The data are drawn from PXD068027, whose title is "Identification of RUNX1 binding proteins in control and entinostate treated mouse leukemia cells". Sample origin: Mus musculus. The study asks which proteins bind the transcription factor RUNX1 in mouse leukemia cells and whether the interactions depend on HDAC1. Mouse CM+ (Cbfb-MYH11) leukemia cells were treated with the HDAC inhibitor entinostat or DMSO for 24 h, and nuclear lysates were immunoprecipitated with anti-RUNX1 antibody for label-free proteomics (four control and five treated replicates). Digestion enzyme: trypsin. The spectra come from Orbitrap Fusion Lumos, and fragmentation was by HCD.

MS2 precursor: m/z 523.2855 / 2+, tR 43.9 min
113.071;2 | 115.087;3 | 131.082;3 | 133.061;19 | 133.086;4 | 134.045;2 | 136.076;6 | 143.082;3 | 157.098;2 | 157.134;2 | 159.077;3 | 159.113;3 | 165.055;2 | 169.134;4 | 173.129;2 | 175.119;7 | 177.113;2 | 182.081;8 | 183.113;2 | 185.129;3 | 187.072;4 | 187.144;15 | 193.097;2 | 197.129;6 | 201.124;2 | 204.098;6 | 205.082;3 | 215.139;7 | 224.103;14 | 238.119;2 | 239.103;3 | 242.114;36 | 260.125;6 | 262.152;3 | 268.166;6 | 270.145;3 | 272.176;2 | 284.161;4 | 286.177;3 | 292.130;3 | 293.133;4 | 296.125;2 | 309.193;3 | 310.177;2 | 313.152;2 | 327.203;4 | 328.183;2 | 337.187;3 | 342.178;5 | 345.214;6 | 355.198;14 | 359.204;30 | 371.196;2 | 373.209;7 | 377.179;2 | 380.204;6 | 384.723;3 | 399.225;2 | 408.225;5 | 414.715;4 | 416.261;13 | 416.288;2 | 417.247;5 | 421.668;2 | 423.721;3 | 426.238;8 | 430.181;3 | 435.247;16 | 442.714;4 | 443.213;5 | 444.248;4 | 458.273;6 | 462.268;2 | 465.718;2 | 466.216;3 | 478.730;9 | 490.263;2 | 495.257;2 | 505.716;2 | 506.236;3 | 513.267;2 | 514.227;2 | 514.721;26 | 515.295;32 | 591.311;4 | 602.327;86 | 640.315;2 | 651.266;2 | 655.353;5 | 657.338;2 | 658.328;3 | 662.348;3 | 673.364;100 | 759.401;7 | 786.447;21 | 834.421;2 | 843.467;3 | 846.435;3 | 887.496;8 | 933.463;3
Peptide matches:
1. ASTLASGVPSR [very high, 99%]
Chemical formula: C43H76N14O16
Intensity explained: 63%
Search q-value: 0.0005
Identified fragments:
* 175.119 = y1 +R
* 262.152 = y2 +S
* 359.204 = y3 +P
* 458.273 = y4 +V
* 515.295 = y5 +G
* 602.327 = y6 +S
* 673.364 = y7 +A
* 337.187 = y7^2
* 786.447 = y8 +L
* 887.496 = y9 +T
* 159.077 = b2 +AS
* 260.125 = b3 +T
* 373.209 = b4 +L
* 444.248 = b5 +A
* 342.178 = y3-NH3
* 655.353 = y7-H2O
* 328.183 = y7-H2O^2
* 384.723 = y8-H2O^2
* 435.247 = y9-H2O^2
* 242.114 = b3-H2O
* 355.198 = b4-H2O
* 426.238 = b5-H2O
* 513.267 = b6-H2O
* 131.082 = a2
* 345.214 = a4
* 157.098 = internal GV
* 157.134 = internal LA-CO
* 169.134 = internal VP-CO
* 185.129 = internal LA
* 187.144 = internal TL-CO
* 197.129 = internal VP
* 215.139 = internal TL
* 268.166 = internal TLA-H2O
* 284.161 = internal VPS
* 286.177 = internal TLA